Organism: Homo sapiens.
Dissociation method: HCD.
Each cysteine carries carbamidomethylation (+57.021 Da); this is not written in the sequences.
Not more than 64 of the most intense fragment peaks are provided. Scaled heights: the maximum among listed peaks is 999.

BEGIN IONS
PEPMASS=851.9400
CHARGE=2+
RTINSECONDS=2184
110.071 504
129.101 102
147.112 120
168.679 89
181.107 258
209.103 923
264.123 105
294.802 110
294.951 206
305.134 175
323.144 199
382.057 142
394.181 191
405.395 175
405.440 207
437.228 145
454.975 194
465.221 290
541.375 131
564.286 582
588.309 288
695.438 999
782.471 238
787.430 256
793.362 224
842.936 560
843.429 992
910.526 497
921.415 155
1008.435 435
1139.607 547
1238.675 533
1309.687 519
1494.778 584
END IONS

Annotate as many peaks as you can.
y1+ +K at 147.112; y5+ at 541.375; y7+ +PG at 695.438; y8+ +S at 782.471; y9+ +Q at 910.526; y11+ +ND at 1139.607; y12+ +V at 1238.675; y13+ +A at 1309.687; y15+ +NA at 1494.778; b2+ +HA at 209.103; b3+ +N at 323.144; b4+ +A at 394.181; b5+ +A at 465.221; b6+ +V at 564.286; b8+ +ND at 793.362; b9+ +Q at 921.415; b10+ +S at 1008.435; y1-H2O+ at 129.101; b3-H2O+ at 305.134; a2+ at 181.107; prec-H2O++ at 842.936; prec-NH3++ at 843.429; Imm-H at 110.071

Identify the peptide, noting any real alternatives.
HANAAVNDQSPGPLALK
Match confidence: 0.99

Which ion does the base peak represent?
m/z 695.438 is identified as y7+, representing the last 7 residues (PGPLALK), charge 1+.

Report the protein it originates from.
ER membrane protein complex subunit 9 (EMC9, Q9Y3B6), residues 83 to 99.

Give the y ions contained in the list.
y1, y5, y7, y8, y9, y11, y12, y13 and y15.